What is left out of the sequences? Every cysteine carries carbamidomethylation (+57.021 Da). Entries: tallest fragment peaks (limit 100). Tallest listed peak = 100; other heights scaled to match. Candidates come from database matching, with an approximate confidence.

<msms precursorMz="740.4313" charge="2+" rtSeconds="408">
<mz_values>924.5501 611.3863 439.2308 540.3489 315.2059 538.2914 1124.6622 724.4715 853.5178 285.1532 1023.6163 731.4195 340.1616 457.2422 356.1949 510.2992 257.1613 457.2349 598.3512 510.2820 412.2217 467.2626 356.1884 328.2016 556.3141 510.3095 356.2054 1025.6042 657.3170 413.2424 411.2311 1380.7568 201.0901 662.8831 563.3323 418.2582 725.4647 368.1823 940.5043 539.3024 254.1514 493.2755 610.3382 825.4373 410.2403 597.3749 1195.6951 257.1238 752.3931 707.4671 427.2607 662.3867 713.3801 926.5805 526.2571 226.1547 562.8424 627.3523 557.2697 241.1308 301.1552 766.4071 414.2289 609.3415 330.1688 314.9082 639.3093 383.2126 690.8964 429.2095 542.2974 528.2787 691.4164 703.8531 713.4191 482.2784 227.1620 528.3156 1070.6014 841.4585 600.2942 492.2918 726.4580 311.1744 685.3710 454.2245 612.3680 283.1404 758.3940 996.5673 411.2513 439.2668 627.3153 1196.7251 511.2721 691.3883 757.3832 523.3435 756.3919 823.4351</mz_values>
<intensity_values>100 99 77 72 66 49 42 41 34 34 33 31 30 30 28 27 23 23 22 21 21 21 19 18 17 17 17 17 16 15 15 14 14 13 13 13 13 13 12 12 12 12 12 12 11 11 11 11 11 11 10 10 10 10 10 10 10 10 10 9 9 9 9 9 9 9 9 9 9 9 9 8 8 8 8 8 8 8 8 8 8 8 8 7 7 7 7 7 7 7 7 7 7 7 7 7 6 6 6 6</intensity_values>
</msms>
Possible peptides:
  VGGAATVAELAPKPAK 0.99
PTMs: none
Molecular formula: C66H114N18O20
Precursor mass error: +1.6 ppm
Bond coverage: 11 of 15
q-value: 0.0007
Protein match: Beta-xylanase (Cthe_1838, A3DGI0)
Protein positions: 209-224
Neutral mass: 1478.848 Da
Marked peaks: 924.5501 y9, 611.3863 y6, 439.2308 b6-18, 540.3489 y5, 315.2059 y3, 538.2914 b7-18, 1124.6622 y11, 724.4715 y7, 853.5178 y8, 285.1532 b4, 1023.6163 y10, 731.4195 p-18^2+, 457.2422 b6, 356.1949 b5, 257.1613 a4, 598.3512 y12^2+, 556.3141 b7, 413.2424 internal-VAEL, 662.8831 y14^2+ M+1, 418.2582 y8-18^2+, 940.5043 b11, 1195.6951 y12, 257.1238 internal-GGAA, 427.2607 y8^2+, 662.3867 y14^2+, 226.1547 internal-PK, 562.8424 y11^2+, 627.3523 b8, 609.3415 b8-18, 690.8964 y15^2+, 528.3156 a7, 756.3919 b9

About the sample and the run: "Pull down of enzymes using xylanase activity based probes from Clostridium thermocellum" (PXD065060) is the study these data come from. Sample source (organism): Acetivibrio thermocellus DSM 2360. Conditions of this sample: strain: DSM 2360; material: secretome; medium: MTC medium with cellobiose. Digest: trypsin. Acquisition instrument: timsTOF HT.